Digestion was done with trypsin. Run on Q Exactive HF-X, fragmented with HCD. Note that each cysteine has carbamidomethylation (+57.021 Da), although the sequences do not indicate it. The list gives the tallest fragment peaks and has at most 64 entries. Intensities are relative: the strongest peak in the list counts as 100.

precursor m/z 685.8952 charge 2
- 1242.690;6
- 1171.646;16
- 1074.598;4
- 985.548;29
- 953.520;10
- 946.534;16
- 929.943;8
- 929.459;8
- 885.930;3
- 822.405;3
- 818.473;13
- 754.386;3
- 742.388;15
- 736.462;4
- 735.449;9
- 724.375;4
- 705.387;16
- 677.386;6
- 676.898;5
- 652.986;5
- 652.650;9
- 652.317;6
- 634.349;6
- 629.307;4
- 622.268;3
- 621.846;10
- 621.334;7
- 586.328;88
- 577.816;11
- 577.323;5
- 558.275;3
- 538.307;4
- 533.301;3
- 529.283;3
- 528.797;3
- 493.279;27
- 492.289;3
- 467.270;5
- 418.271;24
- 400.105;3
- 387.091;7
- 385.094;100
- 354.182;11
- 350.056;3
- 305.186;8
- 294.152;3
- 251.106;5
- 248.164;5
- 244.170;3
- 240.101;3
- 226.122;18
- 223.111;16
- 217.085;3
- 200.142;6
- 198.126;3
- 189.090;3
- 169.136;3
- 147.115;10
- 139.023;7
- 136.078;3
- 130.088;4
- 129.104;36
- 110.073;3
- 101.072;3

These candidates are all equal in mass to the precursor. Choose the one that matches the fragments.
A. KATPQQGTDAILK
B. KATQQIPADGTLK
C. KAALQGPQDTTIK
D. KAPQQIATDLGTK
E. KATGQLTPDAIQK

Candidate D: KAPQQIATDLGTK.

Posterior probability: 0.99
Fragment matches: 101.072 Imm-Q, 129.104 y1-H2O, 130.088 y1-NH3, 147.115 y1, 200.142 b2, 248.164 y2, 305.186 y3, 354.182 int. PQQ, 418.271 y4, 467.270 int. PQQI, 528.797 y10-H2O++, 529.283 y10-NH3++, 533.301 y5, 538.307 int. PQQIA, 577.323 y11-H2O++, 577.816 y11-NH3++, 586.328 y11++, 621.846 y12++, 634.349 y6, 677.386 precursor-NH3++, 705.387 y7, 818.473 y8, 946.534 y9, 953.520 b9, 1074.598 y10, 1171.646 y11, 1242.690 y12